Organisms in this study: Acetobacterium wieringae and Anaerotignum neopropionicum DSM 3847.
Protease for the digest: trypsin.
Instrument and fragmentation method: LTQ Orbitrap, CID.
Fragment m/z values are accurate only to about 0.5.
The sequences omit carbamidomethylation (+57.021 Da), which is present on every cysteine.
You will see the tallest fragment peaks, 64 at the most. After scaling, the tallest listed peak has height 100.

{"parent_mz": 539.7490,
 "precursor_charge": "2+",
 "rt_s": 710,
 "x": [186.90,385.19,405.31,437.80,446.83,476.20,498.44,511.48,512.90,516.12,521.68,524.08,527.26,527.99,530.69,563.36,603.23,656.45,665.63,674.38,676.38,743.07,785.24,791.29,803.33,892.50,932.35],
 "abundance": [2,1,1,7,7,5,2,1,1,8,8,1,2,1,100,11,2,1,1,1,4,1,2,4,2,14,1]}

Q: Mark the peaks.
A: y4 = 476.20; y5 +S = 563.36; y6 +L = 676.38; y7 +D = 791.29; y8 +T = 892.50; y8(2+) = 446.83; b5 = 516.12; b6 +S = 603.23; b8 +AE = 803.33; y8-H2O(2+) = 437.80; b5-H2O = 498.44; p-H2O(2+) = 530.69

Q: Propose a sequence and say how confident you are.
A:
1. GETDLSAEEK	high